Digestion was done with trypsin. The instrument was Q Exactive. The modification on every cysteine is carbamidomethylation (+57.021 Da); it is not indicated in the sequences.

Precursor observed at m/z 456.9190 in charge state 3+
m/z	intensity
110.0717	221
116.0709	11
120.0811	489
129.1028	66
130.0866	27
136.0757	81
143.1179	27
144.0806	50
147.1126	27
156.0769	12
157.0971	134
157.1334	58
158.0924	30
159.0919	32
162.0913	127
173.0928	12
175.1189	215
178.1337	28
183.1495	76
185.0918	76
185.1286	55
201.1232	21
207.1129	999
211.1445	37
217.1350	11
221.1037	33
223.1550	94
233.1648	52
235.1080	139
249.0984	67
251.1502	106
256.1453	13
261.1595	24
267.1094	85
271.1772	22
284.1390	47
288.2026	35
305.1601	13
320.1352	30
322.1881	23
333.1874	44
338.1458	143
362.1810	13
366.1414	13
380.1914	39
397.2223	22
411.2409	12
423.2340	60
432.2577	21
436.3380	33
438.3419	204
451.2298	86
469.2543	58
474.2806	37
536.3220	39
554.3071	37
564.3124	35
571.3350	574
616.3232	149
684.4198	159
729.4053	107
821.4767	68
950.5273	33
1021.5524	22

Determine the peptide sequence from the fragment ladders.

Precursor m/z 456.9190 at 3+ works out to 1367.735 Da neutral mass.

For the y series, read from the C-terminus and start from water plus a proton (19.018):
y1 175.1189: +156.1011 = R
y2 288.2026: +113.0837 = L/I
y3 474.2806: +186.0780 = W
y4 571.3350: +97.0544 = P
y5 684.4198: +113.0848 = L/I
y6 821.4767: +137.0569 = H
y7 950.5273: +129.0506 = E
y8 1021.5524: +71.0251 = A
Gap between the last y ion and the whole peptide (MH+): 347.19 = residues not identified by this step

These steps get as far as <gap 347.19>AEHLPWLR, leaving the gaps open. Leu and Ile weigh the same, so both are written L.

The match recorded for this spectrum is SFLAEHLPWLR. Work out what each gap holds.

Gap 347.19 -> SFL (347.185)
Total: 1367.735 Da calculated, 1367.735 Da from the precursor.

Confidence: very high, 99%
Fragment annotation: 175.12 = y1 +R, 288.20 = y2 +L, 474.28 = y3 +W, 571.34 = y4 +P, 684.42 = y5 +L, 821.48 = y6 +H, 411.24 = y6^2, 950.53 = y7 +E, 1021.55 = y8 +A, 235.11 = b2 +SF, 158.09 = y1-NH3, 271.18 = y2-NH3, 554.31 = y4-NH3, 207.11 = a2, 157.13 = LA-CO internal, 183.15 = LP-CO internal, 185.13 = LA internal, 211.14 = LP internal, 223.16 = HL-CO internal, 233.16 = FL-CO internal, 249.10 = EH-H2O internal, 251.15 = HL internal, 256.15 = PW-CO internal, 261.16 = FL internal, 267.11 = EH internal, 284.14 = PW internal, 320.14 = AEH-H2O internal, 338.15 = AEH internal, 362.18 = EHL-H2O internal, 380.19 = EHL internal, 397.22 = LPW internal, 451.23 = LAEH internal, 110.07 = H immonium, 120.08 = F immonium, 159.09 = W immonium